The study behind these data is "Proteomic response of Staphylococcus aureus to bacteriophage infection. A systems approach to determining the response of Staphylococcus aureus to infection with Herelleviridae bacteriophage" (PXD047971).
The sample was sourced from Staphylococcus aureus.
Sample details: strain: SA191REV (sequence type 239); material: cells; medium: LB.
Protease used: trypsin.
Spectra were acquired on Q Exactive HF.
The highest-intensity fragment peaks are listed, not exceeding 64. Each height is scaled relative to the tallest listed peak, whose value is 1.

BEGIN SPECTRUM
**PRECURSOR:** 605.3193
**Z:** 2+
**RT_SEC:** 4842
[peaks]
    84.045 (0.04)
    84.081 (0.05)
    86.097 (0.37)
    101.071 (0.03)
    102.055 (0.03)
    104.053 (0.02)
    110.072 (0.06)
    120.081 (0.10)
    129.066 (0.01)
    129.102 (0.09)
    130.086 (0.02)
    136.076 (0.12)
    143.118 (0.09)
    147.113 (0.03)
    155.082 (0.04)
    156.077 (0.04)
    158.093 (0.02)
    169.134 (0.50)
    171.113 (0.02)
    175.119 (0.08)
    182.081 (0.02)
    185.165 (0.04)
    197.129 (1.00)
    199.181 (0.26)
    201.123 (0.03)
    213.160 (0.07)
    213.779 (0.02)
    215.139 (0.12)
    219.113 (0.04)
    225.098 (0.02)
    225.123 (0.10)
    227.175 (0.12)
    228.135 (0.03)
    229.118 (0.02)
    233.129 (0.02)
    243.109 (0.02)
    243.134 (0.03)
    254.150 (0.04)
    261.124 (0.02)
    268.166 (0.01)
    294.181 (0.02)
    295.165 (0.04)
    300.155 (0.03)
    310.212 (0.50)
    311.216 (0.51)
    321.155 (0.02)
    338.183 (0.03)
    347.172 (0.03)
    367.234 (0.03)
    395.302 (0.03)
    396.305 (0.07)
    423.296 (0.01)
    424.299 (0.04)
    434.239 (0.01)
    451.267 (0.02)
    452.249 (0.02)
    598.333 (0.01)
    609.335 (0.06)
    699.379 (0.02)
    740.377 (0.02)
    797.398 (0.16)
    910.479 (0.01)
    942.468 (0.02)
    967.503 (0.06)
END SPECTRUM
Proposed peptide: ELGIGMGTLYR
How sure: very high, 99%
Formula: C53H88N14O16S | Monoisotopic mass: 1208.6223 Da | Error: +1.4 ppm | Backbone bonds with an ion: 8 of 10 | Measured neutral mass: 1208.624 Da | Order taken from the database: E1-L2, G7-T8
Assignments: L/I immonium = 86.097, y_7 = 797.398, a_2 = 215.139, Y immonium = 136.076, b_2-H2O = 225.123, y_1 = 175.119, y_5 = 609.335, y_9 = 967.503, E-H2O immonium = 84.045, b_3 = 300.155, a_1 = 102.055, b_2 = 243.134, int. GIG = 228.135, y_2 = 338.183, y_6 = 740.377, M immonium = 104.053, y_2-NH3 = 321.155, y_3 = 451.267, b_5-H2O = 452.249, y_1-NH3 = 158.093, y_8 = 910.479, y_3-NH3 = 434.239